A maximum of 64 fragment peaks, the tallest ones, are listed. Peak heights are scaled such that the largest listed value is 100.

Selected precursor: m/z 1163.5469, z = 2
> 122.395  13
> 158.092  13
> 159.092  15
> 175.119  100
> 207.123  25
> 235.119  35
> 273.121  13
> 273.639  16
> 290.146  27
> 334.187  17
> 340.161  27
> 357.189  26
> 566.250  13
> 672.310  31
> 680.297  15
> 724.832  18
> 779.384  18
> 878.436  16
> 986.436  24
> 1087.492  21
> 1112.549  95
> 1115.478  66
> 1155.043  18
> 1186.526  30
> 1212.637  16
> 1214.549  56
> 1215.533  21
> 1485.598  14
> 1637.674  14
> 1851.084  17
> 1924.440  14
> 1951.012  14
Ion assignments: 175.119 y1 | 290.146 y2 | 566.250 y4 | 680.297 y5 | 878.436 y7 | 1112.549 y9 | 357.189 b3 | 672.310 b5 | 986.436 b8 | 1115.478 b9 | 1214.549 b10 | 724.832 b12(2+) | 158.092 y1-NH3 | 273.121 y2-NH3 | 340.161 b3-NH3 | 1155.043 precursor-NH3(2+) | 207.123 int PH-CO | 235.119 int PH | 334.187 int VPH | 159.092 Imm-W
Suggested sequence: AERWEQGEEVPHVVNFEDR
Posterior probability: 99%
Modifications: none | Intensity explained: 76% | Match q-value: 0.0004 | Observed mass: 2325.079 Da

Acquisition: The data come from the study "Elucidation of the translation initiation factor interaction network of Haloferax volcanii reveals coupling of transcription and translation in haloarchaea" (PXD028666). organism=Haloferax volcanii. Experimental condition: material: cytoplasmic extract, nickel affinity eluate; extract: His6-tag co-affinity isolation, tryptic digest. Protease: trypsin. The peptide ions were fragmented by HCD; the mass spectrometer was LTQ Orbitrap Velos.